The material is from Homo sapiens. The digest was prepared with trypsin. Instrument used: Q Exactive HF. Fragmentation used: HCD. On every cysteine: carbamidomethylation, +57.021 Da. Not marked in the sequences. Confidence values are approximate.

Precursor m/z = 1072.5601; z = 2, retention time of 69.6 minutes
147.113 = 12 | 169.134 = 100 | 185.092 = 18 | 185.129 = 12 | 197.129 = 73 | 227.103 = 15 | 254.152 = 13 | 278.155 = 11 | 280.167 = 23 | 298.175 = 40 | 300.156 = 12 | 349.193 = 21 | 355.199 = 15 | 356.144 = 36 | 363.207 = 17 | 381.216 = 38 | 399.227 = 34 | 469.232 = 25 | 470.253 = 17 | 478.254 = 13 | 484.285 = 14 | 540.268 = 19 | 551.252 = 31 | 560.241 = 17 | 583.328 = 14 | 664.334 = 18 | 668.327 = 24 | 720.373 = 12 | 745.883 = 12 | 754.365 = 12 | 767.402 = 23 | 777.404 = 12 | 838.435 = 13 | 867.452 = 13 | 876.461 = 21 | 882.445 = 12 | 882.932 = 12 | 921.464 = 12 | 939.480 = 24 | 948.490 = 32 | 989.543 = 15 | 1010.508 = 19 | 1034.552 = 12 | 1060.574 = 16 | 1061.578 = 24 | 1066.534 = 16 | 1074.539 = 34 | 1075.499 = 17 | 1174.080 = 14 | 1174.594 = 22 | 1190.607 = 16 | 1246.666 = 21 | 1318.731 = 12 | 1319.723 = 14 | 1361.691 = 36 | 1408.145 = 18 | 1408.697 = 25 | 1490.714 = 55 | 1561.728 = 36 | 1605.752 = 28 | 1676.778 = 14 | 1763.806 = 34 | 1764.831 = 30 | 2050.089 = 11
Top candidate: ALLADVAEN[Deamidated]GEALGVLEATMR
Estimated probability: 95%
Modifications: deamidation on N9; Chemical formula: C91H154N24O33S; Monoisotopic mass: 2143.0831 Da; Matched intensity: 17%; Backbone bonds with an ion: 10 of 20; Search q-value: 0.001; Protein: Protein amnionless (AMN, Q9BXJ7); Location: 327-347
Peak assignments:
y6 720.373
y8 876.461
y9 989.543
y10 1060.574
y12 1246.666
y13 1361.691
y14 1490.714
y15 1561.728
b2 185.129
b5 484.285